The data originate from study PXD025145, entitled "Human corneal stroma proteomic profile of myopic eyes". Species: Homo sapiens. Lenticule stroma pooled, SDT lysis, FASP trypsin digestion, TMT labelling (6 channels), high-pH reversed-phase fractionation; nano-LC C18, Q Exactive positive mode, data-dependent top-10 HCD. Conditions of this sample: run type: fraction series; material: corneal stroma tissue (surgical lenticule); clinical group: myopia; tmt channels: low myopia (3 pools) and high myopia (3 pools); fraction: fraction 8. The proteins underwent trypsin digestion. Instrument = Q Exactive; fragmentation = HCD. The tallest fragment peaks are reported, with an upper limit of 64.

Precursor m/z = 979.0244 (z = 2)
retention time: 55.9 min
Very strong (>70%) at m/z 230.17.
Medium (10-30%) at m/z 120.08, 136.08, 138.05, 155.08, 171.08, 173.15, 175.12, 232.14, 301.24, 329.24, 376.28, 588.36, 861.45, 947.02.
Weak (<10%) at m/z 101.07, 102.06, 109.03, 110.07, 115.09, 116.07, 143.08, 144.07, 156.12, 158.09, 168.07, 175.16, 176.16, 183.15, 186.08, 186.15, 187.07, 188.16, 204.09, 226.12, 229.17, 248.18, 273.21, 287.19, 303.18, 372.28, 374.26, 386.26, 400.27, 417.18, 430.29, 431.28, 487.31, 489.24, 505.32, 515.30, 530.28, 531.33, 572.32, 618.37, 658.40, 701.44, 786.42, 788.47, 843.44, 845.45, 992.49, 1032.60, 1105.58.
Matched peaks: imm. Q = 101.07, imm. E = 102.06, whole tag = 230.17, a(1)+ = 301.24, b(1)+ = 329.24, y(1)+ = 376.28, b(2)+ = 430.29, y(2)-H2O+ = 487.31, y(2)+ = 505.32, b(3)+ = 531.33, y(3)-CH4SO+ = 588.36, b(4)+ = 618.37, y(4)-CH4SO+ = 701.44, y(5)-CH4SO+ = 788.47, b(6)-H2O+ = 843.44, b(6)+ = 861.45, parent-CH4SO++ = 947.02, b(7)+ = 992.49, y(7)-CH4SO+ = 1032.60, b(8)+ = 1105.58
Possible identities: {"(+229.16)-VTTSQDMLSIM(+15.99)EK(+229.16)": "firm, 98%"}
Molecular formula: C77[13C]8H147N17[15N]2O28S2
Error: +1.5 ppm
Bonds covered: 9 of 12
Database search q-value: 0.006
Source protein: Plasma protease C1 inhibitor (SERPING1, P05155)
Position in protein: 403-415
Protein's organism: Homo sapiens
Residues the ladder does not order: Q5-D6, S9-M11